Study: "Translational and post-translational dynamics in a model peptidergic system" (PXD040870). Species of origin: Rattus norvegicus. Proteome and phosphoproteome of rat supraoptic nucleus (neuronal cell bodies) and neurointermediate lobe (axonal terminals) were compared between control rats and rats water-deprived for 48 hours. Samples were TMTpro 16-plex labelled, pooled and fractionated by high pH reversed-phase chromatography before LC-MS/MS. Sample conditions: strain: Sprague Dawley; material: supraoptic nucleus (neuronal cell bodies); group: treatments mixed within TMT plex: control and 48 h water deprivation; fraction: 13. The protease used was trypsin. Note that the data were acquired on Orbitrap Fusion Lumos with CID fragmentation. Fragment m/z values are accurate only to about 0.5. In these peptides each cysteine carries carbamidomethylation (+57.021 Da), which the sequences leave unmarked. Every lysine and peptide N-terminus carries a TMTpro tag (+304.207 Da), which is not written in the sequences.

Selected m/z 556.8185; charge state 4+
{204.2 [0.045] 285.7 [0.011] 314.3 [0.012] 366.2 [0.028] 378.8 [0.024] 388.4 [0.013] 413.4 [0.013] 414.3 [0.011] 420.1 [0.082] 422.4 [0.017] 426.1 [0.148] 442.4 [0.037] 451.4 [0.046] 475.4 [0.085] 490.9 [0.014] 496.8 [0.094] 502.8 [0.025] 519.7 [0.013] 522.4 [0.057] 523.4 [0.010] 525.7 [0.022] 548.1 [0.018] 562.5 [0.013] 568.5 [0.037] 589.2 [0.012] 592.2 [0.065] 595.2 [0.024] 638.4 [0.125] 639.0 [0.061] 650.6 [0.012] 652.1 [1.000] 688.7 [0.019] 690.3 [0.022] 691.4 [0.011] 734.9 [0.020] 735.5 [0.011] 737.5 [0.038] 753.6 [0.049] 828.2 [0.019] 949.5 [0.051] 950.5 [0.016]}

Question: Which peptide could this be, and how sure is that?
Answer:
* HQGESKPDSQAK (confidence 99%)

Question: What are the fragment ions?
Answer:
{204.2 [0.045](none) 285.7 [0.011](none) 314.3 [0.012](none) 366.2 [0.028](none) 378.8 [0.024](b4++) 388.4 [0.013](none) 413.4 [0.013](none) 414.3 [0.011](none) 420.1 [0.082](b6-H2O+++) 422.4 [0.017](none) 426.1 [0.148](b6+++) 442.4 [0.037](b1+) 451.4 [0.046](y1+) 475.4 [0.085](y6++) 490.9 [0.014](none) 496.8 [0.094](b8+++) 502.8 [0.025](none) 519.7 [0.013](none) 522.4 [0.057](y2+) 523.4 [0.010](y2+ isotope) 525.7 [0.022](none) 548.1 [0.018](none) 562.5 [0.013](none) 568.5 [0.037](none) 589.2 [0.012](none) 592.2 [0.065](none) 595.2 [0.024](y11+++) 638.4 [0.125](b6++) 639.0 [0.061](none) 650.6 [0.012](none) 652.1 [1.000](none) 688.7 [0.019](none) 690.3 [0.022](none) 691.4 [0.011](none) 734.9 [0.020](none) 735.5 [0.011](none) 737.5 [0.038](y4+) 753.6 [0.049](none) 828.2 [0.019](none) 949.5 [0.051](y6+) 950.5 [0.016](y6+ isotope)}

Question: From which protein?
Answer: Transcription elongation factor A like 3 (Tceal6, M0RBL8), residues 76 to 87.

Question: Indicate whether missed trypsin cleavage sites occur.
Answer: There are none.

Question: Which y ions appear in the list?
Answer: y1, y2, y4, y6 and y11.

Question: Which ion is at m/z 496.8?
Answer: Peak m/z 496.8 -> b8+++: the first 8 residues (HQGESKPD), charge 3+.